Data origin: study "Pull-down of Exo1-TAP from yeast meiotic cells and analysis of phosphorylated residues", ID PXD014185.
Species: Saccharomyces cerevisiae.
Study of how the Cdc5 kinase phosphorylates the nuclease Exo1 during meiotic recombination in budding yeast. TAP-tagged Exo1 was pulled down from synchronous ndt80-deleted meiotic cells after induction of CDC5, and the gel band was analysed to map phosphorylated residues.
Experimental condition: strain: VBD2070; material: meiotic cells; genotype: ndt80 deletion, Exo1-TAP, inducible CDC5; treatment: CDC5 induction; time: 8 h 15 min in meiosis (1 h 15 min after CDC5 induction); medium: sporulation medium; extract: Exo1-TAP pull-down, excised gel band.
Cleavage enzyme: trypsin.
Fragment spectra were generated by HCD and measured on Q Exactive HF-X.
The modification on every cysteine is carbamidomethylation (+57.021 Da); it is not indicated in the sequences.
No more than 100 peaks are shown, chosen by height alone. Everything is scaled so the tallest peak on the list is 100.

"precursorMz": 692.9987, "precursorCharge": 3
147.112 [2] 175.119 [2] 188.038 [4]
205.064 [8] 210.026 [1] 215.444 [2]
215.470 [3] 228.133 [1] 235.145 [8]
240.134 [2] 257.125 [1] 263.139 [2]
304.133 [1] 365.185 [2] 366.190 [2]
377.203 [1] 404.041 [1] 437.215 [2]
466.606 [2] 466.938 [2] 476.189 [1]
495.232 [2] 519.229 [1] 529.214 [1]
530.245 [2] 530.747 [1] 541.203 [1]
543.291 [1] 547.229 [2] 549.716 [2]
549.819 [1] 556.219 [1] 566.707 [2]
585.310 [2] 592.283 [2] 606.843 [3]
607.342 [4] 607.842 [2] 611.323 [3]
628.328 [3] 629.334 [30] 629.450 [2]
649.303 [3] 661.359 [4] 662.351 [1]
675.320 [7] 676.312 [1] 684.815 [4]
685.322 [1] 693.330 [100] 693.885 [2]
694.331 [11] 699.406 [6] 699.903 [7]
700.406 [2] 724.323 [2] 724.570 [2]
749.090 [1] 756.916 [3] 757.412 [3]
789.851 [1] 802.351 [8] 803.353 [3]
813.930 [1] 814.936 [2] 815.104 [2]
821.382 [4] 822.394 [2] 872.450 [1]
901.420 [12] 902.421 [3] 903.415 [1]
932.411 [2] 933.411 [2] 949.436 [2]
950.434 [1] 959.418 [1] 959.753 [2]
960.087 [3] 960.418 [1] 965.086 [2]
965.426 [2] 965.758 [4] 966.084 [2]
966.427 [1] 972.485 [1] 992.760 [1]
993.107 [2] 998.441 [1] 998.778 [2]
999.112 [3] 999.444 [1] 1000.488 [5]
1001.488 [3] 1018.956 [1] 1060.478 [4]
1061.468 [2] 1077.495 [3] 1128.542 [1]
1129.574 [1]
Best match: MINRGDDVVQQCGNLTEK
Confidence in the match: 90%
Modified residues: only the fixed ones
Monoisotopic mass: 2075.9728 Da
Mass error: +0.7 ppm
Cleavages seen: 8 of 17
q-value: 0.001
Protein: MutS protein homolog 5 (MSH5, Q12175)
Protein's organism: Saccharomyces cerevisiae
Observed mass: 2075.974 Da
Ions assigned:
m/z 147.112: y1 +K
m/z 377.203: y3 +TE
m/z 661.359: y6 +GNL
m/z 821.382: y7 +C
m/z 949.436: y8 +Q
m/z 1077.495: y9 +Q
m/z 802.351: b7
m/z 901.420: b8 +V
m/z 1000.488: b9 +V
m/z 1128.542: b10 +Q
m/z 932.411: y8-NH3
m/z 1060.478: y9-NH3
m/z 530.245: y9-H2O^2
m/z 530.747: y9-H2O^2 iso1
m/z 803.353: b7 iso1
m/z 902.421: b8 iso1
m/z 933.411: y8-NH3 iso1
m/z 950.434: y8 iso1
m/z 1001.488: b9 iso1